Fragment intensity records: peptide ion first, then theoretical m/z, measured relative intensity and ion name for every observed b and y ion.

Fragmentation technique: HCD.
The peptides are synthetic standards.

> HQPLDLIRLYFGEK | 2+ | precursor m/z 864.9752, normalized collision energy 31
147.113	5	y1
266.125	100	b2
333.177	2	y3
480.245	4	y4
591.289	3	b5
732.417	9	y12++
791.922	3	b13++
796.446	9	y13++
912.494	5	y7
1138.662	11	y9
1253.689	4	y10
1463.826	96	y12
1591.884	2	y13

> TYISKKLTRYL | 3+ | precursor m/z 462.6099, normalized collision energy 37
132.102	23	y1
265.118	14	b2
397.250	7	y6++
461.298	19	y7++
504.814	43	y8++
552.314	50	y4
561.356	16	y9++
642.887	8	y10++
665.398	90	y5
793.493	100	y6
921.588	13	y7
1008.620	41	y8

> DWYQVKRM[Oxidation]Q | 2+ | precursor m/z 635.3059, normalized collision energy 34
147.076	22	y1
294.112	5	y2
302.114	100	b2
339.192	2	y5++
403.221	6	y6++
450.213	16	y3
465.177	17	b3
484.753	27	y7++
488.754	5	b7++
562.271	4	b8++
577.792	15	y8++
578.308	32	y4
593.235	7	b4
677.376	30	y5
692.304	2	b5
805.435	26	y6
968.498	20	y7
976.500	3	b7
1123.535	1	b8

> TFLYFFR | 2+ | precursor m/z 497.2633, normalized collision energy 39
175.119	74	y1
249.123	43	b2
322.187	12	y2
469.256	20	y3
632.319	75	y4
745.403	100	y5

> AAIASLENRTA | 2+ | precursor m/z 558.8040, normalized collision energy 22
143.081	14	b2
191.103	18	y2
256.166	100	b3
327.203	70	b4
347.204	8	y3
352.190	1	y6++
395.706	4	y7++
414.235	27	b5
431.225	12	y8++
461.247	32	y4
463.756	22	b9++
487.767	83	y9++
514.280	37	b10++
523.285	7	y10++
527.319	15	b6
590.289	75	y5
656.361	8	b7
703.373	37	y6
770.404	2	b8
790.405	97	y7
861.442	82	y8
926.505	11	b9
974.527	9	y9
1045.564	1	y10

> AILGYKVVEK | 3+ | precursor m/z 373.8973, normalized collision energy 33
147.113	96	y1
185.128	51	b2
276.155	44	y2
298.213	3	b3
301.697	12	y5++
355.234	7	b4
375.224	68	y3
383.229	22	y6++
411.740	72	y7++
468.282	50	y8++
474.292	84	y4
602.387	72	y5
765.451	22	y6
822.472	100	y7
935.556	5	y8

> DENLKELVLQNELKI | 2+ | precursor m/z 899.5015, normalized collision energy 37
132.102	1	y1
245.077	73	b2
260.197	57	y2
359.120	100	b3
373.281	12	y3
421.716	2	b7++
471.251	1	b8++
472.204	24	b4
502.324	3	y4
527.793	2	b9++
591.822	1	b10++
600.299	4	b5
616.366	11	y5
648.843	2	b11++
663.903	2	y11++
713.365	5	b12++
729.341	28	b6
744.425	7	y6
842.425	22	b7
857.509	14	y7
941.494	22	b8
956.578	9	y8
1054.578	9	b9
1069.662	8	y9
1182.636	3	b10
1198.704	10	y10
1296.679	1	b11
1326.799	5	y11

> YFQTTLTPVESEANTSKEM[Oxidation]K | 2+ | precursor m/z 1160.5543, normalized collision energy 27
294.148	8	y2
311.139	6	b2
423.191	5	y3
439.198	15	b3
540.245	10	b4
638.318	5	y5
641.293	11	b5
733.346	3	y13++
739.365	5	y6
754.377	15	b6
840.411	3	y15++
853.408	5	y7
855.425	25	b7
890.935	6	y16++
924.445	7	y8
941.459	7	y17++
1005.488	12	y18++
1053.488	3	y9
1140.520	15	y10
1180.589	4	b10
1269.563	8	y11
1368.631	5	y12
1465.684	100	y13
1467.700	16	b13
1566.732	37	y14
1679.816	17	y15
1780.863	6	y16
1881.911	4	y17
1897.918	3	b17

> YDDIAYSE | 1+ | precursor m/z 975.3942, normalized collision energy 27
148.060	2	y1
235.092	19	y2
279.098	9	b2
394.124	100	b3
398.156	12	y3
469.193	7	y4
507.209	20	b4
578.246	55	b5
741.309	15	b6
828.341	4	b7

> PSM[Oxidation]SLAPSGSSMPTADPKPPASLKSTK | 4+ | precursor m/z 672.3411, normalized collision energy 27
147.113	3	y1
185.092	5	b2
248.160	1	y2
332.127	2	b3
335.193	3	y3
419.159	2	b4
464.777	23	y9++
513.291	24	y15+++
532.244	6	b5
556.971	2	y16+++
577.351	34	y11++
603.281	25	b6
634.864	1	y12++
670.383	5	y13++
695.361	19	y21+++
720.906	6	y14++
769.433	100	y15++
787.365	3	b8
831.493	2	y8
834.953	4	y16++
844.387	3	b9
878.469	5	y17++
921.985	3	y18++
928.546	14	y9
931.419	3	b10
950.496	4	y19++
994.012	4	y20++
1018.451	6	b11
1149.491	3	b12
1153.694	11	y11

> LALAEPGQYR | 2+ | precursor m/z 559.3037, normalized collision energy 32
175.119	3	y1
185.128	41	b2
298.213	14	b3
310.661	7	y5++
338.182	3	y2
369.250	4	b4
375.182	1	y6++
410.701	1	y7++
466.241	1	y3
467.243	1	y8++
498.292	1	b5
523.262	4	y4
620.315	100	y5
749.358	24	y6
820.395	40	y7
933.479	20	y8
1004.516	7	y9

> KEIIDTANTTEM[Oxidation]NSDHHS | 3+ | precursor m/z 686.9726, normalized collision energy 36
106.050	8	y1
243.109	99	y2
258.145	46	b2
348.638	5	y6++
350.697	5	b6++
371.229	75	b3
380.168	100	y3
386.216	3	b7++
422.156	18	y7++
484.313	46	b4
486.677	8	y8++
493.761	17	b9++
495.195	24	y4
537.201	21	y9++
544.285	12	b10++
582.227	40	y5
587.725	10	y10++
599.340	45	b5
680.265	7	y12++
696.270	56	y6
700.388	39	b6
771.425	60	b7
788.302	4	y14++
843.305	40	y7
885.468	34	b8
972.348	33	y8
986.515	10	b9
1073.395	21	y9
1087.563	8	b10
1174.443	8	y10
1216.606	3	b11
1288.486	5	y11